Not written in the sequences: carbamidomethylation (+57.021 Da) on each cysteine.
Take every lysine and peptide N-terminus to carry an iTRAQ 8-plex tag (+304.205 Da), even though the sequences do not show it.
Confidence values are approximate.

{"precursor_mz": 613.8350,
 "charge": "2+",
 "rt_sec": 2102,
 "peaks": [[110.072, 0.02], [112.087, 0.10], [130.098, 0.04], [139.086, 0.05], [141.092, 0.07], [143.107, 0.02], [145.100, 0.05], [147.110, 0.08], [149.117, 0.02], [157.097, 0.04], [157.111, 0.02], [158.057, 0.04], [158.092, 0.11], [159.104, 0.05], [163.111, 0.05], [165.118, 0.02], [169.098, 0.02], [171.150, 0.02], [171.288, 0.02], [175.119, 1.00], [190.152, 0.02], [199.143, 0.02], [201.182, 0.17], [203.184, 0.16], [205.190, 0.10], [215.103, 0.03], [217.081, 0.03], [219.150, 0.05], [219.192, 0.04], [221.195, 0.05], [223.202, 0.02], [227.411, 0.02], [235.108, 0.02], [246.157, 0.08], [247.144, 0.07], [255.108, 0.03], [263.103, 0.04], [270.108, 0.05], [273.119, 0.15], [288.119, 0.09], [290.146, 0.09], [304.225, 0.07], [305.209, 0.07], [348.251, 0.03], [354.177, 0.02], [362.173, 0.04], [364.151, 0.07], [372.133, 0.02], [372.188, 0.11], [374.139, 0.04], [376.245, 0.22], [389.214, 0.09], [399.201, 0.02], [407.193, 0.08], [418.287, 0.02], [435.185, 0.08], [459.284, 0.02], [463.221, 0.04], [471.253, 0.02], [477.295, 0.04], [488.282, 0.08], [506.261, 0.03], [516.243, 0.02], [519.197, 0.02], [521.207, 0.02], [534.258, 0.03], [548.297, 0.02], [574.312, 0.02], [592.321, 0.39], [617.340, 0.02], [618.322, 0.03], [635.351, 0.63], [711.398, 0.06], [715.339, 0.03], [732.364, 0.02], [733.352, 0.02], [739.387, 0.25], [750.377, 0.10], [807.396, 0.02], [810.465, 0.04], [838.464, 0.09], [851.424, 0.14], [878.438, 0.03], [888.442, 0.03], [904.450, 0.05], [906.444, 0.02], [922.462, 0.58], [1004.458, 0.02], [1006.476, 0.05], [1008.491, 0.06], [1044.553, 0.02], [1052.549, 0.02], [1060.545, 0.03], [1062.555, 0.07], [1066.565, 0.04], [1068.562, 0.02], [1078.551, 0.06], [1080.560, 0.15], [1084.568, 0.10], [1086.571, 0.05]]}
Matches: {"ATDFVVDR": "99%"}
Modified residues: only the fixed ones | Formula: C47[13C]7H87N14[15N]O17 | Calculated monoisotopic mass: 1225.6610 Da | Precursor mass error: -4.5 ppm | Share of listed intensity explained: 56% | Bond coverage: 7 of 7 | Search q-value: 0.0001 | Protein match: Isocitrate dehydrogenase [NADP] (IDH2, A0A452DQC8) | Residues: 181-188 | Neutral mass: 1225.655 Da | Order not fixed by the main ion series: none
Identified fragments: imm. R-NH3 = 112.087, y1-NH3 = 158.092, VV-CO internal = 171.150, y1 = 175.119, VV internal = 199.143, VD internal = 215.103, TD internal = 217.081, FV-CO internal = 219.150, DF-CO internal = 235.108, FV internal = 247.144, DF internal = 263.103, y2-NH3 = 273.119, y2 = 290.146, a1 = 348.251, DFV internal = 362.173, TDF internal = 364.151, y3-NH3 = 372.188, b1 = 376.245, y3 = 389.214, b2-H2O = 459.284, TDFV internal = 463.221, y4-NH3 = 471.253, b2 = 477.295, y4 = 488.282, b3-H2O = 574.312, b3 = 592.321, y5-H2O = 617.340, y5-NH3 = 618.322, y5 = 635.351, a4 = 711.398, y6-H2O = 732.364, y6-NH3 = 733.352, b4 = 739.387, y6 = 750.377, a5 = 810.465, b5 = 838.464, y7 = 851.424, b7 = 1052.549

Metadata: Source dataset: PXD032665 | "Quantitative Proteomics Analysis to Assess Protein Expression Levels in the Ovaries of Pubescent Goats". The analysed material came from Capra hircus. Enzyme: trypsin. The instrument in this experiment was Q Exactive HF.